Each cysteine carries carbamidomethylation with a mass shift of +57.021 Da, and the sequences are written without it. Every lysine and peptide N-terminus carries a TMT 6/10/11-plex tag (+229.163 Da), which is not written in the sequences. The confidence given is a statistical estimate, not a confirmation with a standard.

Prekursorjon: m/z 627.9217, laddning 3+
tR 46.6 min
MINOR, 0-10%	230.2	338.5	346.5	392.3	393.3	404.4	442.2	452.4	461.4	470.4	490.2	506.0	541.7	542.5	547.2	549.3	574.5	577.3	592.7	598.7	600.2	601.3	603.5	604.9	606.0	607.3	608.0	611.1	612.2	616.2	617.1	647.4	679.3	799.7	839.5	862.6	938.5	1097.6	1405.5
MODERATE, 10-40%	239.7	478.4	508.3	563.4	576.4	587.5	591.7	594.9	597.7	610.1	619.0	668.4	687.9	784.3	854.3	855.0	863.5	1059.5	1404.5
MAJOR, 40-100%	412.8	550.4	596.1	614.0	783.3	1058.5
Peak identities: 508.3: y4 | 668.4: y5 | 783.3: y6 | 392.3: y6^2+ | 1058.5: y8 | 610.1: y9^2+ | 549.3: b2 | 412.8: b4^2+ | 470.4: b5^2+ | 550.4: b6^2+ | 687.9: b8^2+ | 854.3: b11^2+ | 647.4: b3-NH3 | 461.4: b5-H2O^2+ | 784.3: y6 13C | 1059.5: y8 13C
Match: RYDCDCDCADFR
How sure: high
Modifications: only the fixed ones | Calculated monoisotopic mass: 1880.7443 Da | Mass error: -0.5 ppm | Bond coverage: 8 of 11 | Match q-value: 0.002 | Measured neutral mass: 1880.743 Da

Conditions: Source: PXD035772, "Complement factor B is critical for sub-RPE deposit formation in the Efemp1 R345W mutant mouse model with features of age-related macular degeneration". Sample organism: Mus musculus. Proteolysis was carried out with trypsin. Spectra were acquired by CID fragmentation; the instrument was Orbitrap Fusion Lumos. MS2 resolution: low (0.5 m/z tolerance).